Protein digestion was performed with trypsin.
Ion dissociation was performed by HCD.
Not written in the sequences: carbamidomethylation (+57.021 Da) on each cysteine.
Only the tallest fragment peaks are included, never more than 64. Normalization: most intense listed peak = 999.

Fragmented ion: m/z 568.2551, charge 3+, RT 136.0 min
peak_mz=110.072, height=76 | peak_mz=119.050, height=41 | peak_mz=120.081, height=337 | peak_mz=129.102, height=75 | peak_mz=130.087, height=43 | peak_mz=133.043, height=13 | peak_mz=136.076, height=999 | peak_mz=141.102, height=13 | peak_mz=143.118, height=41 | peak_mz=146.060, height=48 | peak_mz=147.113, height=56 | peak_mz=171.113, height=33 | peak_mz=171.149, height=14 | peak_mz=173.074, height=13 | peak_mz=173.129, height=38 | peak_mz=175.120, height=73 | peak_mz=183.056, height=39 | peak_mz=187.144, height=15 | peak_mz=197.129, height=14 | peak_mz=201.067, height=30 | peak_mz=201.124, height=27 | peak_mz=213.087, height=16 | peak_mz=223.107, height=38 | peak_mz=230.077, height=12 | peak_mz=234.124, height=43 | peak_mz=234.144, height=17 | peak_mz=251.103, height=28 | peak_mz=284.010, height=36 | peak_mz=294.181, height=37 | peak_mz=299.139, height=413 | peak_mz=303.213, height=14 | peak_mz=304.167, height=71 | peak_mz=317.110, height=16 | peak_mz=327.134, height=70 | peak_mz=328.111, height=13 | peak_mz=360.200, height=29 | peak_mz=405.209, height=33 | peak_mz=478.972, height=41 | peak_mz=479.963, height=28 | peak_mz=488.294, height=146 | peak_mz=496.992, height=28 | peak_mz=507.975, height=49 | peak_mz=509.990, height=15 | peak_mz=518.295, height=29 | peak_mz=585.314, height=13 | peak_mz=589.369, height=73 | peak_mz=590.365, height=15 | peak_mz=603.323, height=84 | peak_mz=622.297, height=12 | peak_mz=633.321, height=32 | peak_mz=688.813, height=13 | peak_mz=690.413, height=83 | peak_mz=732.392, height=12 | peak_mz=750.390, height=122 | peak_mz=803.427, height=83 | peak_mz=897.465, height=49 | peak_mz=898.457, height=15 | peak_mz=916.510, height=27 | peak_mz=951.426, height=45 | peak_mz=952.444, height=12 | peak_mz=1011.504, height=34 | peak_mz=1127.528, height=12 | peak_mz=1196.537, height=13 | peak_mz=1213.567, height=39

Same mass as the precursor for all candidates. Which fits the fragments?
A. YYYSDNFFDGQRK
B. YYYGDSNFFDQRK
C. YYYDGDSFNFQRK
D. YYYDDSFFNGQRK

A

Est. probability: 99%
Labelled peaks: 120.081 (imm F) | 129.102 (y1-H2O) | 130.087 (y1-NH3) | 136.076 (imm Y) | 147.113 (y1) | 223.107 (int. YS-CO) | 230.077 (int. DN) | 251.103 (int. YS) | 299.139 (a2) | 303.213 (y2) | 317.110 (int. SDN) | 327.134 (b2) | 488.294 (y4) | 585.314 (y5-H2O) | 603.323 (y5) | 688.813 (y11²⁺) | 732.392 (y6-H2O) | 750.390 (y6) | 897.465 (y7) | 1011.504 (y8) | 1196.537 (y10-NH3) | 1213.567 (y10)